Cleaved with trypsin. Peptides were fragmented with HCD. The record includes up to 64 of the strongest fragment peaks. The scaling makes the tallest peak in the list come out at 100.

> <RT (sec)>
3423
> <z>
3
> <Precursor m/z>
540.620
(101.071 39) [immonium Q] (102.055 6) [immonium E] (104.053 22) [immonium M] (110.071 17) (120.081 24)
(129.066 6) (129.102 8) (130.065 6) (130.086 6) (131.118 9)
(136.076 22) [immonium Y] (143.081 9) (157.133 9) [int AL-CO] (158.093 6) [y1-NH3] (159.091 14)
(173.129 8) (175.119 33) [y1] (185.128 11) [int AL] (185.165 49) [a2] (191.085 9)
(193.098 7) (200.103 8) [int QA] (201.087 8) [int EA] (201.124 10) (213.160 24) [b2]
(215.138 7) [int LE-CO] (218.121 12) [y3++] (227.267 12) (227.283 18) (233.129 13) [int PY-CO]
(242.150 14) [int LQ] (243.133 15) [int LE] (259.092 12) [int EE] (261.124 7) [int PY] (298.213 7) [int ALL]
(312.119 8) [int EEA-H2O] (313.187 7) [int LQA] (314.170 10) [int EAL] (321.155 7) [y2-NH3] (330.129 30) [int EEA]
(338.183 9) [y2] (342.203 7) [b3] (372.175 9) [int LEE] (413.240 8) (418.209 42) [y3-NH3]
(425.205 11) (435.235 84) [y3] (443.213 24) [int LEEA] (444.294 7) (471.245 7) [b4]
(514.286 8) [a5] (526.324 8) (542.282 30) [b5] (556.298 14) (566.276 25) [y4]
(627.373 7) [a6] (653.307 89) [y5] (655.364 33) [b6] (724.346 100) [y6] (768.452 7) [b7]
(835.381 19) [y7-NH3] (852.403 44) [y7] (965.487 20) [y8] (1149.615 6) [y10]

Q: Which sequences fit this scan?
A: VLEEALLQASMPYR
How sure: 99%
Next best: n/a

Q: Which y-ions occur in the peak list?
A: y1, y2, y3, y4, y5, y6, y7, y8 and y10.

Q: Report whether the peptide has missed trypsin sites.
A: No missed sites.